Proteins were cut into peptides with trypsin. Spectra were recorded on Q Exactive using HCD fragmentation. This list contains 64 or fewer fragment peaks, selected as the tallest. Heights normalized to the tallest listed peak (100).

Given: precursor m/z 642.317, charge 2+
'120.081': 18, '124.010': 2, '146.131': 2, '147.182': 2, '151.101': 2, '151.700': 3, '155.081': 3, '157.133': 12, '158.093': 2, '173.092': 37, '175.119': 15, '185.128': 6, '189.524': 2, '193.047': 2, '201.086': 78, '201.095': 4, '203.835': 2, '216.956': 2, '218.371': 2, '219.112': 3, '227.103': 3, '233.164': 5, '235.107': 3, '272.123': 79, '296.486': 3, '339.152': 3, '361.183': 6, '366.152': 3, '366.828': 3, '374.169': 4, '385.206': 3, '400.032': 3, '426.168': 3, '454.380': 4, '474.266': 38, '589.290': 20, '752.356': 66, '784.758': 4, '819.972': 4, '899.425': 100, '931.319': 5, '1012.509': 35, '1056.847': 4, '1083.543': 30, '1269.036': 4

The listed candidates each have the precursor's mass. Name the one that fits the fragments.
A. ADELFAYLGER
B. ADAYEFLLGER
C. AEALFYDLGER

It's C: AEALFYDLGER. The b and y ions that match come to 3 for A, 3 for B and 11 for C.

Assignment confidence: secure
Peak identities: 175.12 y1 | 361.18 y3 | 474.27 y4 | 589.29 y5 | 752.36 y6 | 899.43 y7 | 1012.51 y8 | 1083.54 y9 | 201.09 b2 | 272.12 b3 | 385.21 b4 | 158.09 y1-NH3 | 173.09 a2 | 157.13 AL-CO internal | 185.13 AL internal | 426.17 FYD internal | 120.08 imm(F)